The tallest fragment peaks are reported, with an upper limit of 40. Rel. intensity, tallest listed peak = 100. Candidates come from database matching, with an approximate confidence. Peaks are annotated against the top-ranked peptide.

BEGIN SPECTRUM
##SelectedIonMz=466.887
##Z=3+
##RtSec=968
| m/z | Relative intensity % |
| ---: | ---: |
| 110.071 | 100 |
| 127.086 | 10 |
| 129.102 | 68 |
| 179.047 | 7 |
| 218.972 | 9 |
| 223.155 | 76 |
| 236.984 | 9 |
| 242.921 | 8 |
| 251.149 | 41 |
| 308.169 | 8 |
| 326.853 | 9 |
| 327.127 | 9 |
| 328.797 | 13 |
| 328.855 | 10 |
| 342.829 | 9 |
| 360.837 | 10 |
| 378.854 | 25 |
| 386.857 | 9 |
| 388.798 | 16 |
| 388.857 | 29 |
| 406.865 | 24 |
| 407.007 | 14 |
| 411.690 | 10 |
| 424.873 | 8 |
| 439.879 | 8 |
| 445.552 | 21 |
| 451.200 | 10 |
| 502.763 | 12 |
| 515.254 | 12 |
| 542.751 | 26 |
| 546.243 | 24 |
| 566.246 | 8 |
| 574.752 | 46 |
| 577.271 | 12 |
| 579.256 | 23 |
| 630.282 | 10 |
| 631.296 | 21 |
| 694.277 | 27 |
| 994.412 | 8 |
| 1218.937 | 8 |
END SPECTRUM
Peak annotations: 451.200 y3, 579.256 y4, 694.277 y5, 411.690 y6^2, 994.412 y8, 546.243 y9^2, 574.752 y10^2, 631.296 y11^2, 251.149 b2, 308.169 b3, 577.271 b6, 515.254 y4-CH4SO, 630.282 y5-CH4SO, 542.751 y10-CH4SO^2, 566.246 y10-NH3^2, 223.155 a2, 445.552 p-CH4SO^3, 327.127 int. GPGD, 110.071 H immonium
Peptide call: HIGPGDKDQREM[Oxidation] (99%)
Modifications: oxidation on M12
Molecular formula: C56H91N19O21S
Calculated mass: 1397.6358 Da
Source protein: Glycine dehydrogenase (decarboxylating), mitochondrial (GLDC, P23378)
Location: 67-78
Protein's organism: Homo sapiens
Precursor neutral mass: 1397.639 Da

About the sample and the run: Taxonomy: Homo sapiens. For these spectra the fragmentation method was HCD.